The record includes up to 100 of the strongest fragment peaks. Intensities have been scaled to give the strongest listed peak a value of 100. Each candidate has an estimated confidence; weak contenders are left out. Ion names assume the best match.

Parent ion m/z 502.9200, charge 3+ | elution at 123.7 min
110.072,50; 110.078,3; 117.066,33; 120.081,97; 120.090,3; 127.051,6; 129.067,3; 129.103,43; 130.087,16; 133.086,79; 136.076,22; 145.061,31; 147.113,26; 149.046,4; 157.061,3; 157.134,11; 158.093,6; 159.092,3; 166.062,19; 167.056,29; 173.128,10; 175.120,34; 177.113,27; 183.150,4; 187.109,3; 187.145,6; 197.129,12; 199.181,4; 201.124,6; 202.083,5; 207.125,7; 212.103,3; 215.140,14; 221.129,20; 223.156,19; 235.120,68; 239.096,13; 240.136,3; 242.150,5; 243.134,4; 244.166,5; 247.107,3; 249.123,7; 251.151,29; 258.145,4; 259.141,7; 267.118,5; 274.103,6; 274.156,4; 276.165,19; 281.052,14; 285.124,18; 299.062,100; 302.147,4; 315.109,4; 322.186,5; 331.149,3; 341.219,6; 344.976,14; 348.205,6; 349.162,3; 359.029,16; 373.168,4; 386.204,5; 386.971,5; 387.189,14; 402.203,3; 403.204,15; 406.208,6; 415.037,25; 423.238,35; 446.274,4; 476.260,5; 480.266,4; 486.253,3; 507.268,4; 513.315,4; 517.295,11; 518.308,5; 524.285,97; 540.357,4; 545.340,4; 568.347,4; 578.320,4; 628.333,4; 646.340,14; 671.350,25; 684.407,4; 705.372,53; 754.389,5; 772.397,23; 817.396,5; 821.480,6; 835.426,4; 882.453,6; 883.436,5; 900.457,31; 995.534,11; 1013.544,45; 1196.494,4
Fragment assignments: 175.120 is y1, 276.165 is y2, 423.238 is y3, 524.285 is y4, 671.350 is y5, 772.397 is y6, 900.457 is y7, 1013.544 is y8, 507.268 is y8++, 145.061 is b2, 247.107 is b5++, 158.093 is y1-NH3, 259.141 is y2-NH3, 406.208 is y3-NH3, 754.389 is y6-H2O, 882.453 is y7-H2O, 883.436 is y7-NH3, 995.534 is y8-H2O, 127.051 is b2-H2O, 817.396 is b8-H2O, 117.066 is a2, 348.205 is int PHL, 349.162 is int NPH, 476.260 is int PHLQ, 110.072 is H immonium, 120.081 is F immonium
Possible peptides:
* GSNPHLQTFTFTR as its M+1 isotope (confidence 85%)
* another sequence or form (confidence 15%)
PTMs: none
Calculated mass: 1504.7423 Da
Matched intensity: 39%
Order not fixed by the main ion series: G1-S2, N3-H5

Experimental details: The sample under study is from Homo sapiens. Sample details: strain: HEK293T; material: cells; method: Q Exactive, data-dependent MS/MS. Peptides were produced with trypsin as the protease. Fragmentation | HCD.